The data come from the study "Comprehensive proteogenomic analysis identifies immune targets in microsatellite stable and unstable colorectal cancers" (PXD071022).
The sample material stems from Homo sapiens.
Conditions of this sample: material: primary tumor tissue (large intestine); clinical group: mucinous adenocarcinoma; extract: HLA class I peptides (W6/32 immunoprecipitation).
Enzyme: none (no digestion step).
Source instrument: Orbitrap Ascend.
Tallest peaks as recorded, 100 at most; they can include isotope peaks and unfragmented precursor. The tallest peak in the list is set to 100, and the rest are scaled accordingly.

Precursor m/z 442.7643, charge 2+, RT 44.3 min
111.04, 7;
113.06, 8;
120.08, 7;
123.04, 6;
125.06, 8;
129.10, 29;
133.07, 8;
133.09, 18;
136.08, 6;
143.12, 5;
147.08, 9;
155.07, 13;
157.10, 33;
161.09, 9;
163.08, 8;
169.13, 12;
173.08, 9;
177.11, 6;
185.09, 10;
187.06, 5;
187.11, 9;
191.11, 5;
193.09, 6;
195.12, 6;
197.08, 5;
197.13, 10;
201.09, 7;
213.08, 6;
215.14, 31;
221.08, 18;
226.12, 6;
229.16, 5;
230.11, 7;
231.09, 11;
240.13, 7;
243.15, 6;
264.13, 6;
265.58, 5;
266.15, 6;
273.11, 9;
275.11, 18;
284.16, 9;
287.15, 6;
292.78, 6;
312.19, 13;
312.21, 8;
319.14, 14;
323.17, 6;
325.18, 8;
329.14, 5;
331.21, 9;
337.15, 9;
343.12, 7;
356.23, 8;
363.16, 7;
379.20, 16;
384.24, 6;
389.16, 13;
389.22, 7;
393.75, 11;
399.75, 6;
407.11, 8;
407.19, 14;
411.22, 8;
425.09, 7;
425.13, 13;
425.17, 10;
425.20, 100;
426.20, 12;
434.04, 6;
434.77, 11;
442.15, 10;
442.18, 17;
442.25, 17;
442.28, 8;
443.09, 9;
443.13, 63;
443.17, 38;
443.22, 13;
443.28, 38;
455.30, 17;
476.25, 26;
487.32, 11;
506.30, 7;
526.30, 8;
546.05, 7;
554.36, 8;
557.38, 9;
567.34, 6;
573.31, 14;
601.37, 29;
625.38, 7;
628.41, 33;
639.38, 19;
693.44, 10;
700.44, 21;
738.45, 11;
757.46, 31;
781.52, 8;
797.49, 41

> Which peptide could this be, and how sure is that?
SPVNKLVGA, almost certain, 99%

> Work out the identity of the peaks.
y2 (147.08); a2 (157.10); b2 (185.09); b3-H2O (266.15); b3 (284.16); y5 (487.32); b5 (526.30); y6 (601.37); b6 (639.38); y7 (700.44); b7 (738.45); y8 (797.49)